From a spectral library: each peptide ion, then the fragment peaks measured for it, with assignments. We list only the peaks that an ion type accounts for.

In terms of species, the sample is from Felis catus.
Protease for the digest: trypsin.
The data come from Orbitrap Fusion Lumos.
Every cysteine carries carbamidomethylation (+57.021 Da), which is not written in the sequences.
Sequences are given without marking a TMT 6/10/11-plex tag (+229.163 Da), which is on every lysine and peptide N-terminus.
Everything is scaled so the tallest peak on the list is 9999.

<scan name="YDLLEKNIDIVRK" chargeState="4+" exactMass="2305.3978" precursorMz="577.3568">
<peak_mz>136.075 230.170 372.768 376.275 393.234 430.284 481.985 508.260 515.346 562.695 572.851 600.389 610.869 614.418 621.344 638.731 667.889 727.502 734.430 773.433 781.945 838.489 863.467 888.022</peak_mz>
<i>569 4870 9999 1935 572 541 1402 2733 936 435 705 3587 1125 1200 1202 876 1137 662 688 433 9431 777 502 465</i>
<label>"immonium Y" "whole tag" "y4²⁺" "y1" "b1" "y5²⁺" "y8³⁺" "b2" "y2-NH3" "y10³⁺" "parent-H2O⁴⁺" "y11³⁺" "b6²⁺" "y3-NH3" "b3" "y12³⁺" "b7²⁺" "y4-NH3" "b4" "b9-NH3²⁺" "b9²⁺" "b10²⁺" "b5" "b11²⁺"</label>
</scan>
Reliability: firm

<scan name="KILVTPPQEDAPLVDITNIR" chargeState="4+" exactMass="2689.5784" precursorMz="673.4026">
<peak_mz>175.118 183.148 211.143 226.118 230.169 323.171 407.301 456.835 470.186 498.353 503.292 507.359 520.808 567.240 616.376 638.275 668.440 731.402 732.962 790.474 813.594 825.994 830.472 912.660 943.554 995.701 1013.708 1040.606</peak_mz>
<i>1691 1684 1808 1915 2285 736 2533 3056 874 3269 1040 9999 813 2243 2994 729 1387 3489 978 3218 861 2035 4052 1472 2336 817 3260 4732</i>
<label>"y1" "internal-PL-CO" "internal-PL" "internal-PQ" "whole tag" "internal-PPQ" "b3²⁺" "b4²⁺" "internal-PQED" "b5-H2O²⁺" "y4" "b5²⁺" "y9²⁺" "internal-PPQED" "y5" "internal-PPQEDA" "b8²⁺" "y6" "b9²⁺" "b10²⁺" "b3" "b11²⁺" "y7" "b4" "y8" "b5-H2O" "b5" "y9"</label>
</scan>
Reliability: firm